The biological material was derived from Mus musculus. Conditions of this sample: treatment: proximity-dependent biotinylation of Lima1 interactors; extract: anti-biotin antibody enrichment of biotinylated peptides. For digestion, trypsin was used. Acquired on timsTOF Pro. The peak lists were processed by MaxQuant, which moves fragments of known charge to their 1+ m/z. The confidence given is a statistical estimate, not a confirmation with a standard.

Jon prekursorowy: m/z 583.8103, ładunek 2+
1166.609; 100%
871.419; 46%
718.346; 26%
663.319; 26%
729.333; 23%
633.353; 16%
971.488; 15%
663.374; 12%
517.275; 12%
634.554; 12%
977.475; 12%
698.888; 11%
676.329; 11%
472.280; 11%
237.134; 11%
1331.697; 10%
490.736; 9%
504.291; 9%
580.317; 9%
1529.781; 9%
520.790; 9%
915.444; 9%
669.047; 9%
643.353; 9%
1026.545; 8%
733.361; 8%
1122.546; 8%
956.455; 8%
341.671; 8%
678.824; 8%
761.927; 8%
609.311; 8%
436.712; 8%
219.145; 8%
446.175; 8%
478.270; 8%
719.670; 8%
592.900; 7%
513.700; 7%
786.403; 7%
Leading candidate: PVVHASIAGC(+57.02)R
Posterior probability: 0.50
Observed mass: 1165.606 Da
Fragment annotation:
1166.609; 100% (p)
871.419; 46% (y8)
718.346; 26% (?)
663.319; 26% (y6)
729.333; 23% (?)
633.353; 16% (?)
971.488; 15% (?)
663.374; 12% (?)
517.275; 12% (?)
634.554; 12% (?)
977.475; 12% (?)
698.888; 11% (?)
676.329; 11% (?)
472.280; 11% (?)
237.134; 11% (?)
1331.697; 10% (?)
490.736; 9% (?)
504.291; 9% (b5)
580.317; 9% (?)
1529.781; 9% (?)
520.790; 9% (?)
915.444; 9% (?)
669.047; 9% (?)
643.353; 9% (?)
1026.545; 8% (?)
733.361; 8% (?)
1122.546; 8% (?)
956.455; 8% (?)
341.671; 8% (?)
678.824; 8% (?)
761.927; 8% (?)
609.311; 8% (?)
436.712; 8% (?)
219.145; 8% (?)
446.175; 8% (y4-NH3)
478.270; 8% (?)
719.670; 8% (?)
592.900; 7% (?)
513.700; 7% (?)
786.403; 7% (?)